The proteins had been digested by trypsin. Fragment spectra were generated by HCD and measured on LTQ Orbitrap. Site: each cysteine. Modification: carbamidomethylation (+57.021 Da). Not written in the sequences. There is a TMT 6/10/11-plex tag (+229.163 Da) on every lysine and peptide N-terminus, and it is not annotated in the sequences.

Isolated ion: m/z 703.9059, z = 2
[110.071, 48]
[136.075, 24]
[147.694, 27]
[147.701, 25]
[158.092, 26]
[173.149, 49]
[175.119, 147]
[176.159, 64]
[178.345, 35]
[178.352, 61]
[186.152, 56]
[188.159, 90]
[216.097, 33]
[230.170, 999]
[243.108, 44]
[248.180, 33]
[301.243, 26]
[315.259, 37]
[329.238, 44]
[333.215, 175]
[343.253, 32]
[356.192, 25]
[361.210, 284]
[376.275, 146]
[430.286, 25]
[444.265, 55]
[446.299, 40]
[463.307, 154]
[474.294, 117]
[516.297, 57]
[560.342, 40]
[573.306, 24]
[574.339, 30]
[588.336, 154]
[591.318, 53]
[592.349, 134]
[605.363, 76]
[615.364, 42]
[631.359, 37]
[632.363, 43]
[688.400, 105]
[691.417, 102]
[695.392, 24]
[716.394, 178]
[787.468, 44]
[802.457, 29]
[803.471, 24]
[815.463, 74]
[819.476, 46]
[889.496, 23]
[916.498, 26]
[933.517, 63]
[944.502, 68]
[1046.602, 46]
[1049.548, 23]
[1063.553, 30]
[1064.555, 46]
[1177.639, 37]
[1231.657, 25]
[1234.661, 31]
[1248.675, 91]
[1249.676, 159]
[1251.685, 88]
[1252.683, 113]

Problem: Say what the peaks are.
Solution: 376.275 is y1 +K | 463.307 is y2 +S | 592.349 is y3 +E | 691.417 is y4 +V | 819.476 is y5 +Q | 933.517 is y6 +N | 1046.602 is y7 +L | 361.210 is b1 +M | 474.294 is b2 +L | 588.336 is b3 +N | 716.394 is b4 +Q | 815.463 is b5 +V | 944.502 is b6 +E | 574.339 is y3-H2O | 802.457 is y5-NH3 | 916.498 is y6-NH3 | 333.215 is a1 | 446.299 is a2 | 560.342 is a3 | 688.400 is a4 | 787.468 is a5 | 695.392 is precursor-NH3^2 | 356.192 is internal LNQ | 230.170 is intact tag

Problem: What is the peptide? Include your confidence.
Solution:
* MLNQVESK (firm, 99%)

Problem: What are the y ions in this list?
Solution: y1, y2, y3, y4, y5, y6 and y7.

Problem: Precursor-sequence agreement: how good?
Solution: Against the calculated m/z of 703.9075, the error is -2.3 ppm.

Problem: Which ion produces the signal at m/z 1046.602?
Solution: m/z 1046.602 = y7; the last 7 residues (LNQVESK), charge 1+.